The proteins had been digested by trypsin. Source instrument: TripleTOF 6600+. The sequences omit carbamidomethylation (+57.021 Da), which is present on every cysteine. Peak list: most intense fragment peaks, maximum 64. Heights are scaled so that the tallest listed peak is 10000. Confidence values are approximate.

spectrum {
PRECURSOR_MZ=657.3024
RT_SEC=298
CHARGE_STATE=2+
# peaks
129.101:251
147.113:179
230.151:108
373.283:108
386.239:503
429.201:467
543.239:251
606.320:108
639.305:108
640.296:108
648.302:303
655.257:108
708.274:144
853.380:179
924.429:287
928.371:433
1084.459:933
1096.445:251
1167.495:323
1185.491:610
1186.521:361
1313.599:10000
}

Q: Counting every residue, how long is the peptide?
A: The peptide is 12 residues long.

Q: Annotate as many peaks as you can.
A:
147.113: y1 +K
386.239: y4 +PAA
606.320: y6 +GY
853.380: y8 +SC
924.429: y9 +A
1084.459: y10 +C
1185.491: y11 +T
230.151: b2 +KT
708.274: b6
928.371: b8 +GY
1096.445: b10 +PA
1167.495: b11 +A
129.101: y1-18
648.302: parent-18(2+)
1313.599: parent

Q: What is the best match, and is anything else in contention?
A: KTCASCGYPAAK
How sure: secure

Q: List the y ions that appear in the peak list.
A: y1, y4, y6, y8, y9, y10 and y11.

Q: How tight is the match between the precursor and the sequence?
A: Referenced to the computed m/z of 657.3025, the error is -0.1 ppm.

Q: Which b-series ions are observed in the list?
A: b2, b6, b8, b10 and b11.